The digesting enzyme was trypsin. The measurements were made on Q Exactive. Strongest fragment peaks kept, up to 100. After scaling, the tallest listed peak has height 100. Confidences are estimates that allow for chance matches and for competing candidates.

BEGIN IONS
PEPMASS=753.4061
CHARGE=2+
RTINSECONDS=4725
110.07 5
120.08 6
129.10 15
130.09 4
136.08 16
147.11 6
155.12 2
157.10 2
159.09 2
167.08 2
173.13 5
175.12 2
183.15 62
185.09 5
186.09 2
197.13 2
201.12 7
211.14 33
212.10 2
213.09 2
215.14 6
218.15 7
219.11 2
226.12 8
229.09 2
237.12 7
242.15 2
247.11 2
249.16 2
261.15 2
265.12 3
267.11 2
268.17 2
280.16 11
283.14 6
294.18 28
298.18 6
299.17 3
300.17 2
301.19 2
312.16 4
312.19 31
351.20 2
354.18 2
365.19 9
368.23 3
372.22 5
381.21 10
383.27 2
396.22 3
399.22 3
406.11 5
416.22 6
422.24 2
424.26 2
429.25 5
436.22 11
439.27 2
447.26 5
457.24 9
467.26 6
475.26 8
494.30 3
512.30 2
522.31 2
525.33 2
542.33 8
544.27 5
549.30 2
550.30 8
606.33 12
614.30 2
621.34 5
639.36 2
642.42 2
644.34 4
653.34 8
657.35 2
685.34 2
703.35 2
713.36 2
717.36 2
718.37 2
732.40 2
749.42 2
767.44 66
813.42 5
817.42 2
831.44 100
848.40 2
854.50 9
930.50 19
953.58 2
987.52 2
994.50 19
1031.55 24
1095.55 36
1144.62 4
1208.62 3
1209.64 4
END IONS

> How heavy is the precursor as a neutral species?
First m/z − 1.00728, then × 2: 1504.798 Da.

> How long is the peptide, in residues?
14 residues long.

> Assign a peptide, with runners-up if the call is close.
LSPITYPQGLAM[Oxidation]AK
Posterior probability: 0.99
Next best: none

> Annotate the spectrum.
147.11 [y1]; 218.15 [y2]; 365.19 [y3]; 436.22 [y4]; 549.30 [y5]; 606.33 [y6]; 831.44 [y8]; 416.22 [y8^2+]; 994.50 [y9]; 1095.55 [y10]; 653.34 [y12^2+]; 201.12 [b2]; 298.18 [b3]; 512.30 [b5]; 129.10 [y1-H2O]; 130.09 [y1-NH3]; 301.19 [y3-CH4SO]; 372.22 [y4-CH4SO]; 542.33 [y6-CH4SO]; 717.36 [y7-NH3]; 767.44 [y8-CH4SO]; 930.50 [y9-CH4SO]; 1031.55 [y10-CH4SO]; 644.34 [y12-H2O^2+]; 280.16 [b3-H2O]; 494.30 [b5-H2O]; 173.13 [a2]; 242.15 [GLA internal]; 283.14 [PQG internal]; 294.18 [PIT-H2O internal]; 299.17 [QGL internal]; 312.19 [PIT internal]; 396.22 [PQGL internal]; 399.22 [SPIT internal]; 467.26 [PQGLA internal]; 475.26 [PITY internal]; 614.30 [PQGLAM[Oxidation] internal]; 136.08 [imm(Y)]

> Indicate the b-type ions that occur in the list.
b2, b3 and b5.

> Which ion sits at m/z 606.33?
m/z 606.33 is labelled y6, which refers to the last 6 residues (GLAMAK), charge 1+.

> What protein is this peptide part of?
RAC1 (MEDL_20068, A0A8S3RD06), residues 134 to 147.